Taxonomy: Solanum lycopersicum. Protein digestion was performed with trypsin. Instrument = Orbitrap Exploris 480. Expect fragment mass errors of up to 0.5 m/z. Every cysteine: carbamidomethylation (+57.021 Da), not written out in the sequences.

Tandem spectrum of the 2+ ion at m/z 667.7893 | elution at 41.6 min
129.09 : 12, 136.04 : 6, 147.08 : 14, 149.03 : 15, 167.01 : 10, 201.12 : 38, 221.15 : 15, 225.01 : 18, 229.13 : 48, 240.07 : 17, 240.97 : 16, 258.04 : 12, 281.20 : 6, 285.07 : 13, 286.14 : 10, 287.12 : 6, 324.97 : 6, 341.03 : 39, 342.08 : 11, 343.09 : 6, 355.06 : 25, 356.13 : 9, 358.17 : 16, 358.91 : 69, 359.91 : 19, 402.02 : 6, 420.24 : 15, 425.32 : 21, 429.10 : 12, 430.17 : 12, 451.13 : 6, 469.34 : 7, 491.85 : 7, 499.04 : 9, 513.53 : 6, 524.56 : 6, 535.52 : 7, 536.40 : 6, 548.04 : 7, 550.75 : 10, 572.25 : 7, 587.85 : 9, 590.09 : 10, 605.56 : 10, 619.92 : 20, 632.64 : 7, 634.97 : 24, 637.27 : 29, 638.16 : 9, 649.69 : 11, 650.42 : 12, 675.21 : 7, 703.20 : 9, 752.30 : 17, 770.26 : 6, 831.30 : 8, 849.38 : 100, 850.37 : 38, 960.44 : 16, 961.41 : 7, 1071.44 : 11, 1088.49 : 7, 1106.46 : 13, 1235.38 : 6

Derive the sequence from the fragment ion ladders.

The neutral mass calculated from the precursor m/z 667.7893 and charge 2+ is 1333.564 Da.

y-ion ladder, read starting at the C-terminus, from H2O plus a proton (19.018):
y1 147.08: +128.06 = K/Q
y3 420.24: +273.16 = possibly C(+57.02) + L/I, or S + W (order not shown)
y5 637.27: +217.03 = possibly C(+57.02) + G (order not shown)
y6 752.30: +115.03 = D
y7 849.38: +97.08 = P
y9 1106.46: +257.08 = possibly A + W, or C(+57.02) + P, or E + K/Q, or R + T (order not shown)
y10 1235.38: +128.92 = E
What is left from the last y ion to MH+: 99.19 = V

The b ions, taken from the N-terminus, build up from a proton (1.007):
b2 229.13: +228.12 = possibly D + L/I, or E + V, or M + P, or N + N (order not shown)
b3 358.17: +129.04 = E

The complement of y 849.38 lies 128.03 from b 358.17: K/Q

That gives VEE(K/Q)PD<217.03><273.16>(K/Q); these steps do not settle the rest.

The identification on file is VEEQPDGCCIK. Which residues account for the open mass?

- GC[Carbamidomethyl]: calculated 217.052, observed 217.03
- C[Carbamidomethyl]I: calculated 273.115, observed 273.16
The whole peptide comes to 1333.564 Da, against 1333.564 measured.

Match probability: 0.99
Fragment ions: 147.08 = y1, 420.24 = y3, 637.27 = y5, 752.30 = y6, 849.38 = y7, 425.32 = y7(2+), 1106.46 = y9, 1235.38 = y10, 229.13 = b2, 358.17 = b3, 129.09 = y1-H2O, 960.44 = y8-NH3, 1088.49 = y9-H2O, 469.34 = b4-NH3, 201.12 = a2, 638.16 = y5 isotope, 850.37 = y7 isotope, 961.41 = y8-NH3 isotope